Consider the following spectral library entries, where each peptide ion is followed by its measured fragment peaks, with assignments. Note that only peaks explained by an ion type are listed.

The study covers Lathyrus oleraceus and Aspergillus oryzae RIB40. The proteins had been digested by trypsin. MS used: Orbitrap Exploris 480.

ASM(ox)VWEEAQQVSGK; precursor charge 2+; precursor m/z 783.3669
[129.103,12] <y1-18>
[159.092,23] <immonium W>
[204.134,13] <y2>
[235.075,8] <internal-SM(ox)>
[288.100,20] <b3-18>
[291.166,42] <y3>
[306.111,57] <b3>
[377.186,16] <a4>
[387.168,7] <b4-18>
[390.235,17] <y4>
[405.180,30] <b4>
[518.296,11] <y5>
[563.263,7] <a5>
[591.259,10] <b5>
[646.357,12] <y6>
[717.391,27] <y7>
[720.303,6] <b6>
[846.431,35] <y8>
[957.461,9] <y9-18>
[975.476,68] <y9>
[1144.523,8] <y10-17>
[1161.554,100] <y10>
[1260.626,32] <y11>
Estimated probability: 0.99

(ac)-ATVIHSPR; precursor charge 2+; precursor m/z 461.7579
[173.129,14] <internal-TV-28>
[175.120,21] <y1>
[197.092,16] <b2-18>
[201.123,11] <internal-TV>
[215.103,40] <b2>
[248.634,34] <y4^2>
[272.171,14] <y2>
[286.177,11] <a3>
[296.161,37] <b3-18>
[305.177,28] <y5^2>
[314.171,35] <b3>
[354.711,12] <y6^2>
[359.204,38] <y3>
[405.233,16] <y7^2>
[452.758,7] <p-18^2>
[453.256,8] <p-18^2 iso1>
[496.263,100] <y4>
[609.347,99] <y5>
[708.416,26] <y6>
Estimated probability: 0.99

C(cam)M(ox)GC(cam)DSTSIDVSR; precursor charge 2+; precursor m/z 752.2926
[133.043,9] <a1>
[244.076,16] <b2-64>
[262.151,18] <y2>
[301.095,9] <b3-64>
[308.073,32] <b2>
[361.220,17] <y3>
[365.095,12] <b3>
[476.249,26] <y4>
[589.332,16] <y5>
[676.369,23] <y6>
[777.411,27] <y7>
[864.443,32] <y8>
[979.468,36] <y9>
[1139.497,19] <y10>
[1196.518,100] <y11>
Estimated probability: 0.99